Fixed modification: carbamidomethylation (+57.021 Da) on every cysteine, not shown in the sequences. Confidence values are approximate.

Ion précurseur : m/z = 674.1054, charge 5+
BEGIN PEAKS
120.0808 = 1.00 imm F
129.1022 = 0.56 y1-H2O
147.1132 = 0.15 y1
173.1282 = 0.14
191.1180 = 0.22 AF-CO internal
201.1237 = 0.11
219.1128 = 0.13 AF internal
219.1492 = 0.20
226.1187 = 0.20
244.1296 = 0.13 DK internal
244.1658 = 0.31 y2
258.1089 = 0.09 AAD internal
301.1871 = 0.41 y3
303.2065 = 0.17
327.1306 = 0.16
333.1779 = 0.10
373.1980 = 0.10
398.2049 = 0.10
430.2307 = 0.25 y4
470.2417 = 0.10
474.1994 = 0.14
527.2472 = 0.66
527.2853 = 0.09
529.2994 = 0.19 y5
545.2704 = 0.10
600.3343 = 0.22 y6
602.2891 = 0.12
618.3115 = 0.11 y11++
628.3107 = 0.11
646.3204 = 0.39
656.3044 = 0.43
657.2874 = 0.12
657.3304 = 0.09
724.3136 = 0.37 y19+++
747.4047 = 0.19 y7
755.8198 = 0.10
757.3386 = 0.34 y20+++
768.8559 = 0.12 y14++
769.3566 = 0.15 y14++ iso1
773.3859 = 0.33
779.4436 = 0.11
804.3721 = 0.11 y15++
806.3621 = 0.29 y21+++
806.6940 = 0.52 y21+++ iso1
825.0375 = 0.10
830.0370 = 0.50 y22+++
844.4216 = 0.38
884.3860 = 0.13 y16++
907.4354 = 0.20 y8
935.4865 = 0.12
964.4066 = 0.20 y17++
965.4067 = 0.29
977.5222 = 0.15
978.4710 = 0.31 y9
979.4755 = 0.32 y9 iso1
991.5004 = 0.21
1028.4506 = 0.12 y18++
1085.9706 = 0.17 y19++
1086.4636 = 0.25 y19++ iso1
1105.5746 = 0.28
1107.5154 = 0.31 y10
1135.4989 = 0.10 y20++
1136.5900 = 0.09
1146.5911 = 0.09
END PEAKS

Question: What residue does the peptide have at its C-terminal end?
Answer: Lysine, written K.

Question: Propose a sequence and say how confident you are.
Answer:
- [+42.0106]-TVM[+15.9949]ENFVAFVDKCCAADDKEACFAVEGPK 90%